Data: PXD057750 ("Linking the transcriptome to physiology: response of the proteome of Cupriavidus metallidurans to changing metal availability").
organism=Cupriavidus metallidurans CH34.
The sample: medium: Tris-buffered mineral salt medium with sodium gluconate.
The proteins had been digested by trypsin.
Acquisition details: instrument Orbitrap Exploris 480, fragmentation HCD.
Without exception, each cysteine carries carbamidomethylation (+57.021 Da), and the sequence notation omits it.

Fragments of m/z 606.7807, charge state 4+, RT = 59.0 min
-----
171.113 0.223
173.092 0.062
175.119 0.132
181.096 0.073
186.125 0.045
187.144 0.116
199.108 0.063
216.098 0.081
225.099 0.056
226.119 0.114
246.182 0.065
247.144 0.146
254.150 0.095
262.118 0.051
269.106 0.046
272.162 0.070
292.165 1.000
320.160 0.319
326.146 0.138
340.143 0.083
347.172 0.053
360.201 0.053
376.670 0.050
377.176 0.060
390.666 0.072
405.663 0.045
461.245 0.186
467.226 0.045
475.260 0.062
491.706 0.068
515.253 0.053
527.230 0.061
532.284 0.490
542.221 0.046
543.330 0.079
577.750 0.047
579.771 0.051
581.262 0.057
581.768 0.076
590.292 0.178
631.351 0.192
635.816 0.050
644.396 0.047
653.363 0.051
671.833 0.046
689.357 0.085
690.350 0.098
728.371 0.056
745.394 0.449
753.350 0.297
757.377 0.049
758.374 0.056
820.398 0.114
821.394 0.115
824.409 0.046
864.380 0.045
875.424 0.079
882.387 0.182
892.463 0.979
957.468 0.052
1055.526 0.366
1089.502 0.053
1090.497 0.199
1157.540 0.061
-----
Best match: TPQNDSHMATAIAEHMTNNNVK
Estimated probability: 90%
Modified residues: none; Elemental formula: C98H158N32O36S2; Monoisotopic mass: 2423.0958 Da; Precursor error: -0.9 ppm; Explained intensity: 13%; Backbone bonds with an ion: 10 of 21; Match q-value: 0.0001; Organism: Cupriavidus metallidurans; Precursor neutral mass: 2423.094 Da; Residues whose order the peaks leave open: T1-P2, Q3-H7, T10-A11, A13-E14, T17-N20, V21-K22
Identified fragments: 171.113: a2; 821.394: y7 isotope; 820.398: y7; 689.357: y6; 181.096: b2-H2O; 390.666: b7 2+; 491.706: b9 2+; 246.182: y2; 199.108: b2; 1157.540: y10; 957.468: y8; 635.816: y11 2+; 757.377: y14 2+; 577.750: b11 2+